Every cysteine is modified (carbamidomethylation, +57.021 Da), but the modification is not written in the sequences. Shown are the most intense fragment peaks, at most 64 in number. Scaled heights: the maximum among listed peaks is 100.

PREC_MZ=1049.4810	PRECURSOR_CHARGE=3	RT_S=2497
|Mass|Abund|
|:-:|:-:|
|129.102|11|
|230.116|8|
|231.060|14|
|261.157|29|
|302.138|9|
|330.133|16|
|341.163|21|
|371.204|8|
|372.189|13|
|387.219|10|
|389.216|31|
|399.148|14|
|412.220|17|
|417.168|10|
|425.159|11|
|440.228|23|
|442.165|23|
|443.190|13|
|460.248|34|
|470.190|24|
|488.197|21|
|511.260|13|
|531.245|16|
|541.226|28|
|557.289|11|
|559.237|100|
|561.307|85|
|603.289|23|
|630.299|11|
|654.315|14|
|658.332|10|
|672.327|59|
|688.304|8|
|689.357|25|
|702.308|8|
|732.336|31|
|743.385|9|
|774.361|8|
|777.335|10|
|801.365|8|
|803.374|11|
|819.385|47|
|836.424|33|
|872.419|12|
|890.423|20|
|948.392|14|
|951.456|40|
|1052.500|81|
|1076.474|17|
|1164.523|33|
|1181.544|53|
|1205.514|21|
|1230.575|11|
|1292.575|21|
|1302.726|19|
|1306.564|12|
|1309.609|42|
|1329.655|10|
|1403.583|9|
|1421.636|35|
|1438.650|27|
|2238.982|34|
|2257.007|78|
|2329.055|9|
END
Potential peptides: {"DDVSAAIFAPGWVYESEQETDFQTAQNK": "99%"}
Modified residues: none
Formula: C139H200N34O50
Intensity explained: 81%
Protein match: mannosyl-glycoprotein endo-beta-N-acetylglucosaminidase (E5676_scaffold529G00270, A0A5A7SX49)
Species: Cucumis melo
Neutral mass: 3145.421 Da
Identified fragments: y1-H2O = 129.102, b2 = 231.060, y2 = 261.157, a3 = 302.138, b3 = 330.133, int(PGW) = 341.163, y3-H2O = 371.204, y3-NH3 = 372.189, y3 = 389.216, b4-H2O = 399.148, b4 = 417.168, int(PGWV) = 440.228, y4 = 460.248, b5-H2O = 470.190, b5 = 488.197, a6 = 531.245, b6-H2O = 541.226, b6 = 559.237, y5 = 561.307, int(PGWVY) = 603.289, b7-H2O = 654.315, b7 = 672.327, y6 = 689.357, int(PGWVYE) = 732.336, b8-H2O = 801.365, b8 = 819.385, y7 = 836.424, b9-H2O = 872.419, b9 = 890.423, y8 = 951.456, y9 = 1052.500, y20++ = 1164.523, y10 = 1181.544, b12 = 1230.575, y11-NH3 = 1292.575, y11 = 1309.609, b13 = 1329.655, y12-NH3 = 1421.636, y12 = 1438.650, y19-H2O = 2238.982, y19 = 2257.007

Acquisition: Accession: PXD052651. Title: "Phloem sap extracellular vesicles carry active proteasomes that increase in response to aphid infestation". Material from Cucumis melo var. momordica was analysed. The study characterises the proteome of extracellular vesicles isolated from melon phloem sap and asks how it changes in response to aphid infestation. Vesicle samples from aphid-infested and non-infested plants were analysed; each run holds two pooled samples, with two runs per condition. The sample: material: phloem sap extracellular vesicles. Digestion enzyme: trypsin. What were the spectra measured on? TripleTOF 5600.